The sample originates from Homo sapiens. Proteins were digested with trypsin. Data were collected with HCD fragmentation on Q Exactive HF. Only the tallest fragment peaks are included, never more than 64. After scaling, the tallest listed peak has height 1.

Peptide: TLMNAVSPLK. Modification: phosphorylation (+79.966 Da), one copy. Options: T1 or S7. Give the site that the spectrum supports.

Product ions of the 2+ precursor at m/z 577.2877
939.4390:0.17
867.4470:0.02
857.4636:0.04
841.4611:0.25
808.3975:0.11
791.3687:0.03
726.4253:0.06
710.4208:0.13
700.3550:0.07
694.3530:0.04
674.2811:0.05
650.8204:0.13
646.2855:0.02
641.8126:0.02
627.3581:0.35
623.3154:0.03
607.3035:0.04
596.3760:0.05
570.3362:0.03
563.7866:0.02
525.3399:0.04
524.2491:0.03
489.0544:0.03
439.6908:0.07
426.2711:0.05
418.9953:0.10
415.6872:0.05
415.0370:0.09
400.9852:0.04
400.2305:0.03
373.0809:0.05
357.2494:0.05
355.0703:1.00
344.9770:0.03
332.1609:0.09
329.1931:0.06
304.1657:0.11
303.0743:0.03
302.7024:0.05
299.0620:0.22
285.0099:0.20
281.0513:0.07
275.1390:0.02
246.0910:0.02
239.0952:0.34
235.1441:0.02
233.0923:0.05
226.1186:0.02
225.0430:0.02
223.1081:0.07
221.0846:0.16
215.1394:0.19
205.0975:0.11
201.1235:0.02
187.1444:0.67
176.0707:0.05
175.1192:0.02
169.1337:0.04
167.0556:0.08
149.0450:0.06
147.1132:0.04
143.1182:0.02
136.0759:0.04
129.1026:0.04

With the modification on S7 there is a fit to b(2)+ at 215.1394, y(7)+ at 808.3975 and y(8)+ at 939.4390; with it on T1 there is not. It sits on S7: TLMNAVS[+79.9663]PLK.

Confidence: secure
Peak identities: 129.1026 = y(1)-H2O+; 147.1132 = y(1)+; 187.1444 = a(2)+; 215.1394 = b(2)+; 357.2494 = y(3)+; 426.2711 = y(4)-H3PO4+; 524.2491 = y(4)+; 525.3399 = y(5)-H3PO4+; 596.3760 = y(6)-H3PO4+; 623.3154 = y(5)+; 694.3530 = y(6)+; 710.4208 = y(7)-H3PO4+; 791.3687 = y(7)-NH3+; 808.3975 = y(7)+; 841.4611 = y(8)-H3PO4+; 939.4390 = y(8)+